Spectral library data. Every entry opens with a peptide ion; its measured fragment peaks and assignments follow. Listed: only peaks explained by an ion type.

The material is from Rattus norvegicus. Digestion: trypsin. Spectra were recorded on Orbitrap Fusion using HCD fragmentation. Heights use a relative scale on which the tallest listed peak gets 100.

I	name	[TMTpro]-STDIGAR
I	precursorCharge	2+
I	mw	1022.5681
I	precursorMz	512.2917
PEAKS
(157.108 2) [y1-H2O]; (158.092 15) [y1-NH3]; (171.113 2) [internal IG]; (175.119 39) [y1]; (229.130 6) [y2-NH3]; (242.150 2) [internal IGA]; (246.156 3) [y2]; (286.151 12) [y3-NH3]; (303.178 7) [y3]; (305.215 5) [whole tag];
(392.247 4) [b1]; (398.251 2) [y4-H2O]; (399.235 7) [y4-NH3]; (416.262 100) [y4]; (493.294 2) [b2]; (503.287 2) [prec-H2O++]; (514.262 2) [y5-NH3]; (531.289 3) [y5]; (608.321 40) [b3]; (632.336 2) [y6];
(721.406 3) [b4]; (778.426 8) [b5]
$$$$
Conf.: high